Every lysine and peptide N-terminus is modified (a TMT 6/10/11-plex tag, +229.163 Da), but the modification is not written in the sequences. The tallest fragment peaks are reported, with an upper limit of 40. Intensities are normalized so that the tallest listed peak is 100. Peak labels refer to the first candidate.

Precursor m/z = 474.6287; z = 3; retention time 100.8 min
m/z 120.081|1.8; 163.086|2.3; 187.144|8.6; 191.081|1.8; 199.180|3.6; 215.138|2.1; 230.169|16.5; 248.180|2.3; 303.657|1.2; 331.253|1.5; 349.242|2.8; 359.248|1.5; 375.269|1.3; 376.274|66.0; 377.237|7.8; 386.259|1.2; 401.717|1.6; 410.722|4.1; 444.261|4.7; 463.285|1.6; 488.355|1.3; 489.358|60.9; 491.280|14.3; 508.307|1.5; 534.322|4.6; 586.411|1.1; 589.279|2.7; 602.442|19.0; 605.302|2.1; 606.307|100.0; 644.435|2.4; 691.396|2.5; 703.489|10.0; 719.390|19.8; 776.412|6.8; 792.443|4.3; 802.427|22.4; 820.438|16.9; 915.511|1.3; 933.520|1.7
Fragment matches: 376.27 is y1+; 489.36 is y2+; 602.44 is y3+; 703.49 is y4+; 377.24 is b1+; 491.28 is b2+; 606.31 is b3+; 719.39 is b4+; 820.44 is b5+; 933.52 is b6+; 359.25 is y1-NH3+; 589.28 is b3-NH3+; 802.43 is b5-H2O+; 915.51 is b6-H2O+; 349.24 is a1+; 463.29 is a2+; 691.40 is a4+; 792.44 is a5+; 187.14 is internal LT-CO; 215.14 is internal LT; 120.08 is Imm-F; 230.17 is intact tag
Peptide matches:
1) FNDLTLIK (0.99)
PTMs: only the fixed ones
Calculated monoisotopic mass: 1420.8695 Da
Intensity explained: 89%
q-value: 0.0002
Observed mass: 1420.864 Da
Order not fixed by the main ion series: none

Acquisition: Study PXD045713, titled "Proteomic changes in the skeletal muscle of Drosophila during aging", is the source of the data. The material is from Drosophila melanogaster. Experimental condition: run type: fraction series; strain: w1118; material: thorax (skeletal muscle), male; mixed conditions: age 1 week and 8 weeks; fraction: 5. Digestion enzyme: trypsin. The spectra come from Orbitrap Fusion, and fragmentation was by HCD.